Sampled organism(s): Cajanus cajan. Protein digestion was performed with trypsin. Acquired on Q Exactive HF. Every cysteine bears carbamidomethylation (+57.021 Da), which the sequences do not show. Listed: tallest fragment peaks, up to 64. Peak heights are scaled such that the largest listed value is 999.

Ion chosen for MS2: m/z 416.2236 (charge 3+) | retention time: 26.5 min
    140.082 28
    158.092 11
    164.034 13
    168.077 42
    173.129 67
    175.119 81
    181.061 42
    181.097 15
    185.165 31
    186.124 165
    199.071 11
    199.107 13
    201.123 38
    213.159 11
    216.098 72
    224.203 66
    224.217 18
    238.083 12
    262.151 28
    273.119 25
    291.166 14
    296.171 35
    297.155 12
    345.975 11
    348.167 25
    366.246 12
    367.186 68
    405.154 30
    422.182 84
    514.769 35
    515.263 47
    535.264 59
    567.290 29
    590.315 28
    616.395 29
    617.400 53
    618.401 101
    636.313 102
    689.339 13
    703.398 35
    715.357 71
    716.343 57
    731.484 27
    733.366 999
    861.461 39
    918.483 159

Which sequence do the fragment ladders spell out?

A neutral mass of 1245.649 Da follows from the precursor at m/z 416.2236 with charge 3+.

The y ions, taken from the C-terminus, build up from water plus a proton (19.018):
y1 175.119: +156.101 = R
y2 262.151: +87.032 = S
y3 422.182: +160.031 = C(+57.02)
y4 535.264: +113.082 = L/I
y5 636.313: +101.049 = T
y6 733.366: +97.053 = P
y7 861.461: +128.095 = K
y8 918.483: +57.022 = G
Interval from the last y ion to the full peptide (MH+): 328.17 = an unread stretch

Putting the steps together: [gap 328.17]GKPTLCSR. This is not a full sequence. Leu and Ile weigh the same, so both are written L.

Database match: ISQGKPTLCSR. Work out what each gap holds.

328.17: ISQ, 328.175 by calculation
Calculated mass 1245.650 Da; observed 1245.649 Da.

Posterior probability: 99%
Peak identities: 733.366 y6; 186.124 internal GK; 918.483 y8; 636.313 y5; 422.182 y3; 175.119 y1; 216.098 internal SQ; 715.357 y6-H2O; 367.186 y6++; 173.129 a2; 535.264 y4; 716.343 y6-NH3; 515.263 y9-NH3++; 861.461 y7; 201.123 b2; 514.769 y9-H2O++; 405.154 y3-NH3; 567.290 y10++; 262.151 y2; 273.119 internal SQG; 181.097 internal PT-H2O; 199.107 internal PT; 158.092 y1-NH3